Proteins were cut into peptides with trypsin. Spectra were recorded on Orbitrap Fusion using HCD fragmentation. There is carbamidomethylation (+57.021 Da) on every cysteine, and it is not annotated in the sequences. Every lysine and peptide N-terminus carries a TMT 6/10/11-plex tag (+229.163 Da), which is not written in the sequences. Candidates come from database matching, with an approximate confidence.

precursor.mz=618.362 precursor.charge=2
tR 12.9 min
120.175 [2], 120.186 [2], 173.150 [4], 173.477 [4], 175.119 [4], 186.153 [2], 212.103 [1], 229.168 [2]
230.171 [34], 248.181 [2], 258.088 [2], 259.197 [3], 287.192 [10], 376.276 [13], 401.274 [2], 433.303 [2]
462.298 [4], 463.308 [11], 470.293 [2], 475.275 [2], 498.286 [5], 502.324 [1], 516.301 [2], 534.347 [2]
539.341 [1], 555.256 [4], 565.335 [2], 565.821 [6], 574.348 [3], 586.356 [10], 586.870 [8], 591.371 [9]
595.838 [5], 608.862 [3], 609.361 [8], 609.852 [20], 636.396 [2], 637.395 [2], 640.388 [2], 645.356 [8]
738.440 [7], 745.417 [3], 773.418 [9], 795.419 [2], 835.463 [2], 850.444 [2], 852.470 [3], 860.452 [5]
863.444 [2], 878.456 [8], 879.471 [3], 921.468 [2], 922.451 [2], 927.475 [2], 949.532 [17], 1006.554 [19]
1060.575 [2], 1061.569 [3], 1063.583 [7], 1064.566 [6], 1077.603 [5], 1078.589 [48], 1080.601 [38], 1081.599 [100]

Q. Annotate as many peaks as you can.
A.
m/z 230.17: whole tag
m/z 259.20: a_1
m/z 287.19: b_1
m/z 376.28: y_1
m/z 463.31: y_2
m/z 470.29: a_3
m/z 475.28: y_6^2
m/z 498.29: b_3
m/z 574.35: y_3-NH3
m/z 591.37: y_3
m/z 609.36: parent-H2O^2
m/z 609.85: parent-NH3^2
m/z 645.36: b_4
m/z 738.44: y_4
m/z 745.42: a_5
m/z 773.42: b_5
m/z 835.46: y_5-NH3
m/z 852.47: y_5
m/z 860.45: b_6
m/z 949.53: y_6

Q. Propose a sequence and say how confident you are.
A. GPNFQSK, secure

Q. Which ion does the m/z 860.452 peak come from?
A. The peak at m/z 860.452 is b_6: the first 6 residues (GPNFQS), charge 1+.

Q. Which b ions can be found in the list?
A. b1, b3, b4, b5 and b6.